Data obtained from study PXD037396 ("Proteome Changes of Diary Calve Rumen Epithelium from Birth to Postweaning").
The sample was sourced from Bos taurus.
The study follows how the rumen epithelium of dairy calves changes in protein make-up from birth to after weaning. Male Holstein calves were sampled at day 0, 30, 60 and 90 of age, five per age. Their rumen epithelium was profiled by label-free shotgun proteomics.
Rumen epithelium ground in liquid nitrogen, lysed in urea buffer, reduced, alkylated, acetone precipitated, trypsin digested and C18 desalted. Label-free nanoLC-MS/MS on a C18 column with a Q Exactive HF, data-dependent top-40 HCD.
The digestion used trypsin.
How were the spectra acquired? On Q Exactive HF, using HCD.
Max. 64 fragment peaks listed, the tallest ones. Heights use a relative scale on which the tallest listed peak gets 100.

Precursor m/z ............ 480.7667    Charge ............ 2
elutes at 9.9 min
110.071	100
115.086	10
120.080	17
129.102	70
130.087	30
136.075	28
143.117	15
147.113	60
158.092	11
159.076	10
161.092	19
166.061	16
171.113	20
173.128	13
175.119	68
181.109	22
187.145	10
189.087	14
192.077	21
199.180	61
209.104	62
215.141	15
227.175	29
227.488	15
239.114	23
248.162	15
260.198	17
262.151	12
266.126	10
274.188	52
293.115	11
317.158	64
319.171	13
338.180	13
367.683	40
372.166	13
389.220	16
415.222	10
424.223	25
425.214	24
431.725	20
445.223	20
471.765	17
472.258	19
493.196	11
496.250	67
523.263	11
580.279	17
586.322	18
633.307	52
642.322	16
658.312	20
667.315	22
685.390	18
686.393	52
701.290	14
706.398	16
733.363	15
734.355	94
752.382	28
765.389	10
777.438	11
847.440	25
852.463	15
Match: ILTHAYSR
Posterior probability: 0.99
PTMs: none | Elemental formula: C43H69N13O12 | Precursor mass error: -0.0 ppm | Matched intensity: 51% | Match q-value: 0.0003 | From protein: Translation initiation factor eIF2B subunit alpha (EIF2B1, Q0IIF2) | Order not fixed by the main ion series: none
Peaks accounted for:
| m/z | ion |
|---|---|
| 175.119 | y(1) |
| 262.151 | y(2) |
| 425.214 | y(3) |
| 496.250 | y(4) |
| 633.307 | y(5) |
| 317.158 | y(5)^2 |
| 734.355 | y(6) |
| 367.683 | y(6)^2 |
| 847.440 | y(7) |
| 424.223 | y(7)^2 |
| 227.175 | b(2) |
| 158.092 | y(1)-17 |
| 415.222 | y(7)-18^2 |
| 199.180 | a(2) |
| 471.765 | parent-18^2 |
| 181.109 | internal-HA-28 |
| 187.145 | internal-LT-28 |
| 209.104 | internal-HA |
| 215.141 | internal-LT |
| 239.114 | internal-TH |
| 372.166 | internal-HAY |
| 110.071 | imm H |
| 136.075 | imm Y |